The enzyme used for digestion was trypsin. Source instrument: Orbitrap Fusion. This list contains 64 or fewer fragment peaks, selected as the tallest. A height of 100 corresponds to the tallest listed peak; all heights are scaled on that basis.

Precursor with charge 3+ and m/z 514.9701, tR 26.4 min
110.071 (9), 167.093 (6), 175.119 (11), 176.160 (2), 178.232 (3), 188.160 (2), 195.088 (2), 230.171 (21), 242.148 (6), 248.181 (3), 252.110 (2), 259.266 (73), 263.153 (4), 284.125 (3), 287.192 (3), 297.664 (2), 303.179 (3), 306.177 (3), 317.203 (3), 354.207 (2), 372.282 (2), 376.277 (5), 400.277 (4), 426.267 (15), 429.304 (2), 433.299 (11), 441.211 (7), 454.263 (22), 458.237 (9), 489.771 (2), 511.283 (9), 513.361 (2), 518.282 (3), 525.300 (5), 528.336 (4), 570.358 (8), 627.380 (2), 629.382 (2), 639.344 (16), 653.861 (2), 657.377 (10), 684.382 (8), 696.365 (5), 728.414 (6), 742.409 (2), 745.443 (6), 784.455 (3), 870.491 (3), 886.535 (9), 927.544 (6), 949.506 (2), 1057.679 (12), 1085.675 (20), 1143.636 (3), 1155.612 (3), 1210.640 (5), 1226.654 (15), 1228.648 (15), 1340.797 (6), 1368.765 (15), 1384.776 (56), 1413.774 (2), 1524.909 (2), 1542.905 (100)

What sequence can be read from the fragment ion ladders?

Since the precursor at m/z 514.9701 has charge 3+, its neutral mass is 1541.888 Da.

From the C-terminus, the y series, with water plus one proton (19.018) as its origin:
y1 175.119: +156.101 = R
y(n) 458.237: +283.118 = a gap, perhaps P + W
y(n) 886.535: +428.298 = a gap, perhaps A + K(+229.16)
y(n) 1143.636: +257.101 = a gap, perhaps A + W, or C(+57.02) + P, or E + Q
From the last y ion to the whole peptide (MH+): 399.26 = a gap, perhaps A + V, or G + L/I, after taking off the terminal +229.16

The b series is read from the N-terminus and starts from a proton (1.007):
b1 287.192: +286.185 = G with the terminal +229.16
b2 400.277: +113.085 = L/I
b3 528.336: +128.059 = Q
b4 657.377: +129.041 = E
b5 728.414: +71.037 = A
b6 1085.675: +357.261 = K(+229.16)

That gives (+229.16)-GLQEAK(+229.16)(283.118 Da)R; these steps do not settle the rest. Read L as L or I.

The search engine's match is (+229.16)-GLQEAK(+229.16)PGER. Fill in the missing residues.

PGE accounts for the 283.118 gap (calc. 283.117).
Its calculated mass is 1541.893 Da, and the precursor gives 1541.888.

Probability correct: 0.99
Assigned peaks: y1 = 175.12; cleaved tag = 230.17; b1 = 287.19; a2 = 372.28; b2 = 400.28; y4-NH3 = 441.21; y4 = 458.24; b3 = 528.34; a4 = 629.38; b4 = 657.38; b5 = 728.41; y6 = 886.54; a6 = 1057.68; b6 = 1085.68; y8 = 1143.64; p = 1542.91